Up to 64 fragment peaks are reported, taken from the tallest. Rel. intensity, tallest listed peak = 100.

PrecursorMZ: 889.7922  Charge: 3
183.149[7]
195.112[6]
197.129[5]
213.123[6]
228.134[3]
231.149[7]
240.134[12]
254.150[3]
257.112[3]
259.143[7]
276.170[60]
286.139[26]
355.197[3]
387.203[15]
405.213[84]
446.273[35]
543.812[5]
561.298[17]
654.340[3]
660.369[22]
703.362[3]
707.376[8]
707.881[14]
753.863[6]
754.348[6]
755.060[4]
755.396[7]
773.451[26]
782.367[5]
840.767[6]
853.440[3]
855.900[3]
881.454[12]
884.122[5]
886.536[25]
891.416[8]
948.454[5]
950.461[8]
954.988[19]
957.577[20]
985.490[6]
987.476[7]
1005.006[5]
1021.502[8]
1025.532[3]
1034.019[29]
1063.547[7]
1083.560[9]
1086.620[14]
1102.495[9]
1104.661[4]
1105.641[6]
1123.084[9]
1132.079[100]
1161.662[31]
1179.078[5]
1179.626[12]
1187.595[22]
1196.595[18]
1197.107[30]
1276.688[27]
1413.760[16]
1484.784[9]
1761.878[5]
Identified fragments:
446.27,y4
561.30,y5
660.37,y6
773.45,y7
886.54,y8
957.58,y9
1161.66,y11
1276.69,y12
1413.76,y13
707.38,y13^2
1484.78,y14
1761.88,y17
881.45,y17^2
954.99,y18^2
1034.02,y20^2
1083.56,y21^2
1132.08,y22^2
755.06,y22^3
840.77,y24^3
276.17,b2
405.21,b3
753.86,b14^2
782.37,b15^2
855.90,b16^2
891.42,b17^2
1196.60,b23^2
1086.62,y10-H2O
543.81,y10-H2O^2
1123.08,y22-H2O^2
259.14,b2-NH3
387.20,b3-H2O
1187.60,b23-H2O^2
884.12,p-NH3^3
197.13,PV internal
254.15,PVG internal
286.14,VDA internal
355.20,KEP internal
755.40,y22^3+i
1197.11,b23^2+i
Suggested sequence: FKEPVGTFGGYAHDGFALLVDAVTR, very strong
Modifications: none
Formula: C124H183N31O35
Mass error: +2.1 ppm
Intensity explained: 83%
Bonds covered: 19 of 24
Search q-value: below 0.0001
From protein: Amino acid/amide ABC transporter substrate-binding protein, HAAT family (Pden_4797, A1BBG4)
Protein positions: 302-326
Taxon: Paracoccus denitrificans
Measured neutral mass: 2666.355 Da

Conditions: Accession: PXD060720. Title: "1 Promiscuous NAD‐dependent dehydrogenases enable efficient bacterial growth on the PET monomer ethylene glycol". Organism(s): Paracoccus denitrificans SD1. Conditions of this sample: material: cells. Peptides were produced with trypsin as the protease. The fragmentation method was HCD, and the measurements were made on Orbitrap Exploris 480.